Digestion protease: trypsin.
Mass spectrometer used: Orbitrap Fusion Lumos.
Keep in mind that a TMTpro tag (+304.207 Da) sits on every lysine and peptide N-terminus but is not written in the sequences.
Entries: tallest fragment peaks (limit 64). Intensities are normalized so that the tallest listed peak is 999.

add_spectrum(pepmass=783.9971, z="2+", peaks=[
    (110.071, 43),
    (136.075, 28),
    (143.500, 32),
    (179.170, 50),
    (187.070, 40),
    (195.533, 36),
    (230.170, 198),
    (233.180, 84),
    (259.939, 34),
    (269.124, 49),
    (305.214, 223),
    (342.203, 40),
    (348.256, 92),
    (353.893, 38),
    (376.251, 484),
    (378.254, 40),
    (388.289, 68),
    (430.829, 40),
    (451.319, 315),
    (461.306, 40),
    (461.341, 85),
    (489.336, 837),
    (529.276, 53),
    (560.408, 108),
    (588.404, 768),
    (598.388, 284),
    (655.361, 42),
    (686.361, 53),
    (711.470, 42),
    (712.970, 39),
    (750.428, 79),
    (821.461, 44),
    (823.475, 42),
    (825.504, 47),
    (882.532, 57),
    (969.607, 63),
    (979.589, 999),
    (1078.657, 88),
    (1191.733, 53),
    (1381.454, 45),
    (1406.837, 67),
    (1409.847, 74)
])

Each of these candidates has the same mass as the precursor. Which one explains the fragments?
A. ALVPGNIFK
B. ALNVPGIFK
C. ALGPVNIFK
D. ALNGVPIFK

Candidate A.

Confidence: 99%
Identified fragments: PGN internal at 269.124 | intact tag at 305.214 | a1 at 348.256 | b1 at 376.251 | y1 at 451.319 | a2 at 461.341 | b2 at 489.336 | PGNIF internal at 529.276 | a3 at 560.408 | b3 at 588.404 | y2 at 598.388 | y3 at 711.470 | y5 at 882.532 | b7 at 969.607 | y6 at 979.589 | y7 at 1078.657 | y8 at 1191.733